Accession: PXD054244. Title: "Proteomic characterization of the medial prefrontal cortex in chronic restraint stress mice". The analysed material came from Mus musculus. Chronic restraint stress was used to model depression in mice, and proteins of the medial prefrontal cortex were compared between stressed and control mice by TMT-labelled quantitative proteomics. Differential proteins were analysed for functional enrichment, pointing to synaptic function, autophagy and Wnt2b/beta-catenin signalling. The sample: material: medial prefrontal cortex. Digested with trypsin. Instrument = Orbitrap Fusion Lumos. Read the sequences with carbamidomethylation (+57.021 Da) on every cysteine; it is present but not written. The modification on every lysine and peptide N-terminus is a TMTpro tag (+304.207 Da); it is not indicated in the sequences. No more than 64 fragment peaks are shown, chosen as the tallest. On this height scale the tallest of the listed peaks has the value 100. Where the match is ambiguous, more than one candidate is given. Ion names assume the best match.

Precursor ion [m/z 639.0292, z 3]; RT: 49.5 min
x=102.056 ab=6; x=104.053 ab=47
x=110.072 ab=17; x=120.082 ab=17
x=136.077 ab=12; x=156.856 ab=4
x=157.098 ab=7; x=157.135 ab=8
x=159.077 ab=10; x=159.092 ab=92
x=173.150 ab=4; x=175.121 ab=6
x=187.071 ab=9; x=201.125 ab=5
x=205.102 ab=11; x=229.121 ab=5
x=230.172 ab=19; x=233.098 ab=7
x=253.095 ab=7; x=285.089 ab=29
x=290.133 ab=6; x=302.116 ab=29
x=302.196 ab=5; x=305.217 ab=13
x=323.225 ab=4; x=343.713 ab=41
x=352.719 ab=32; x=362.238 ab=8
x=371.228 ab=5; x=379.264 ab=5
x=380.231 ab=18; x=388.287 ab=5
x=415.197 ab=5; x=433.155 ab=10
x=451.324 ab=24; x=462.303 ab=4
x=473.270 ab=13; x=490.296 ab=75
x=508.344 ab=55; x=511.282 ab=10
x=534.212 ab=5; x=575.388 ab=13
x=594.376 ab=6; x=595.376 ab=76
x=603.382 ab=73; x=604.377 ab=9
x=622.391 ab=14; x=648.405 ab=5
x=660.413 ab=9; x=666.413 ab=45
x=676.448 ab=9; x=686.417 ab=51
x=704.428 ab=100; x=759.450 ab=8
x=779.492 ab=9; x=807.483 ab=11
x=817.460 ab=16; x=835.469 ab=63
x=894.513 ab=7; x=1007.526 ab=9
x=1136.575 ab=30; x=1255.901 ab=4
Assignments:
* 104.05 = imm(M)
* 159.08 = internal-AS
* 159.09 = imm(W)
* 201.13 = internal-DL-CO
* 205.10 = internal-TM-CO
* 229.12 = internal-DL
* 233.10 = internal-TM
* 302.12 = internal-WD
* 305.22 = cleaved tag
* 362.24 = b1
* 415.20 = internal-WDL
* 433.16 = internal-MWD
* 451.32 = y1
* 462.30 = a2
* 473.27 = b2-NH3
* 490.30 = b2
* 508.34 = y2
* 575.39 = a3
* 595.38 = y3
* 603.38 = b3
* 648.41 = y4-H2O
* 666.41 = y4
* 686.42 = b4-H2O
* 704.43 = b4
* 779.49 = y5
* 817.46 = b5-H2O
* 835.47 = b5
* 1136.58 = b7
Peptide candidates:
1) GQITMWDLASGK [0.99]
PTMs: only the fixed ones; Formula: C73[13C]14H141N17[15N]4O24S; Monoisotopic mass: 1914.0530 Da; Error: +6.7 ppm; Bonds covered: 10 of 11; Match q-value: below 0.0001; Protein match: Vacuolar protein sorting-associated protein 8 homolog (Vps8, Q0P5W1); Residues: 219-230; Organism: Mus musculus; Precursor neutral mass: 1914.066 Da; Order taken from the database: W6-D7